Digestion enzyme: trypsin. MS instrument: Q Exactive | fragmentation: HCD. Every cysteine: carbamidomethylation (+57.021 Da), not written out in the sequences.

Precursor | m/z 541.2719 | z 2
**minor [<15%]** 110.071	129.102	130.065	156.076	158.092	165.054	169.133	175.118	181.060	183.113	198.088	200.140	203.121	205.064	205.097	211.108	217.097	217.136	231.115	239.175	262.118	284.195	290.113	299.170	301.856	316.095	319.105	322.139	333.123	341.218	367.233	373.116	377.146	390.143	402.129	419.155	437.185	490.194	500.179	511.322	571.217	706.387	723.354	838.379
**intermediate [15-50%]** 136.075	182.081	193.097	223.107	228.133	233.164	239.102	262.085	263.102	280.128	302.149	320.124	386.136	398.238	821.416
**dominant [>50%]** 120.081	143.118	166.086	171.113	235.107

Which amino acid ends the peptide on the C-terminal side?
Y, tyrosine.

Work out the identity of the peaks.
182.081,y1
239.102,y2
386.136,y3
500.179,y4
571.217,y5
171.113,b2
284.195,b3
398.238,b4
511.322,b5
322.139,y3-CH4SO
143.118,a2
299.170,internal NIA
319.105,internal NM(ox)G
333.123,internal ANM(ox)
341.218,internal LNI
390.143,internal ANM(ox)G
136.075,imm Y

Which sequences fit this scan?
{"AVLNIANM(ox)GY": "99%"}